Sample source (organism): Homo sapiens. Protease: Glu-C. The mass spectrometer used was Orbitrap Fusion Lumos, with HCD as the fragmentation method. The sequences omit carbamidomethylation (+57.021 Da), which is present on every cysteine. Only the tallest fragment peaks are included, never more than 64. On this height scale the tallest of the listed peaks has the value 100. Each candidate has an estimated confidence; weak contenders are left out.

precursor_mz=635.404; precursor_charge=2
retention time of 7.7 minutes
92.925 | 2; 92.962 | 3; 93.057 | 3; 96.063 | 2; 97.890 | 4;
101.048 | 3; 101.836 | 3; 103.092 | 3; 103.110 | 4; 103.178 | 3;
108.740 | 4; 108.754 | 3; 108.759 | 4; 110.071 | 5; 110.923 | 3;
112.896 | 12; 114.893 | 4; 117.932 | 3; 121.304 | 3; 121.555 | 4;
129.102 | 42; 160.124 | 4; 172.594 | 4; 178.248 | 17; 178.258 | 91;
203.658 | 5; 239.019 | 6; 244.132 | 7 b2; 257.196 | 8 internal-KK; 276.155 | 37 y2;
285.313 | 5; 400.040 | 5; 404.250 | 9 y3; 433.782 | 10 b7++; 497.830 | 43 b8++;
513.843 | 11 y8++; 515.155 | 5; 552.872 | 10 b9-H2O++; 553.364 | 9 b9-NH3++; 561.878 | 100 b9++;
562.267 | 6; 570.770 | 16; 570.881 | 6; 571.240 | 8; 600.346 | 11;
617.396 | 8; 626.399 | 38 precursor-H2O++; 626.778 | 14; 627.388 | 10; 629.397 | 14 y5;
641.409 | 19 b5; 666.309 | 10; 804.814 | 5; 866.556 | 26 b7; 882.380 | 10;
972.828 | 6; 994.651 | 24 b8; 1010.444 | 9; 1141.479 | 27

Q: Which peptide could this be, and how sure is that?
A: KDRLKPKKKE (prob. 95%)

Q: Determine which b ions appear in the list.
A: b2, b5, b7, b8 and b9.

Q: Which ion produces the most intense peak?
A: The ion b9++ accounts for m/z 561.878: the first 9 residues (KDRLKPKKK), charge 2+.